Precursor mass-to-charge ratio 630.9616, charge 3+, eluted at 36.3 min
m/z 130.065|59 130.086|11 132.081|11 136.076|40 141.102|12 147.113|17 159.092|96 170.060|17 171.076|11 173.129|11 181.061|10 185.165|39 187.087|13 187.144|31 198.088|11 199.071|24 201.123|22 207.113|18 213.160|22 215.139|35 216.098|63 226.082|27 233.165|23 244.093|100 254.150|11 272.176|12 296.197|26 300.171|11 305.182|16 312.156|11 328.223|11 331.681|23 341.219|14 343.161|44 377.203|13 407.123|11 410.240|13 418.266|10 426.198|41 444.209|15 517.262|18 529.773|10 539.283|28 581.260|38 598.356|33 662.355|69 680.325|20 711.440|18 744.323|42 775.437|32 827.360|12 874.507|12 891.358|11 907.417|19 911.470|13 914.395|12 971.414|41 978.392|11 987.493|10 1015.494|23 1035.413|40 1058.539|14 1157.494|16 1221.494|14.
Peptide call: NEVTILWGSM[Oxidation]YGM[Oxidation]TEK
Confidence in the match: 0.99
Share of listed intensity explained: 58%; Backbone bonds with an ion: 11 of 15; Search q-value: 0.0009; Protein: Beta-lactamase domain protein (Cthe_1485, A3DFI5); Species: Acetivibrio thermocellus; Observed mass: 1889.863 Da
Assignments:
m/z 130.065|59 [?] 130.086|11 [y1-NH3] 132.081|11 [?] 136.076|40 [imm. Y] 141.102|12 [?] 147.113|17 [y1] 159.092|96 [imm. W] 170.060|17 [?] 171.076|11 [?] 173.129|11 [int(VT-CO)] 181.061|10 [?] 185.165|39 [?] 187.087|13 [?] 187.144|31 [int(TI-CO)] 198.088|11 [?] 199.071|24 [?] 201.123|22 [int(VT)] 207.113|18 [?] 213.160|22 [?] 215.139|35 [int(TI)] 216.098|63 [a2] 226.082|27 [b2-H2O] 233.165|23 [?] 244.093|100 [b2] 254.150|11 [?] 272.176|12 [int(LW-CO)] 296.197|26 [?] 300.171|11 [int(LW)] 305.182|16 [?] 312.156|11 [?] 328.223|11 [int(TIL)] 331.681|23 [?] 341.219|14 [?] 343.161|44 [b3] 377.203|13 [y3] 407.123|11 [?] 410.240|13 [?] 418.266|10 [?] 426.198|41 [b4-H2O] 444.209|15 [b4] 517.262|18 [y5-CH4SO] 529.773|10 [?] 539.283|28 [b5-H2O] 581.260|38 [y5] 598.356|33 [?] 662.355|69 [?] 680.325|20 [y6-CH4SO] 711.440|18 [?] 744.323|42 [y6] 775.437|32 [?] 827.360|12 [y7-CH4SO] 874.507|12 [?] 891.358|11 [y7] 907.417|19 [?] 911.470|13 [?] 914.395|12 [y8-CH4SO] 971.414|41 [y9-CH4SO] 978.392|11 [y8] 987.493|10 [?] 1015.494|23 [?] 1035.413|40 [y9] 1058.539|14 [?] 1157.494|16 [y10-CH4SO] 1221.494|14 [y10].

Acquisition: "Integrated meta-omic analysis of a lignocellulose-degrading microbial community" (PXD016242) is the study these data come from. A cellulose-degrading, methane-producing microbial consortium (SEM1b) enriched from a biogas reactor was grown on spruce cellulose and sampled over its life cycle at eight time points in triplicate flasks. Metaproteomics, with metatranscriptomics and metabolomics, was used to estimate absolute protein and RNA levels and protein-to-RNA ratios per population over time. The sample was digested using trypsin. Note that the data were acquired on Q Exactive with HCD fragmentation.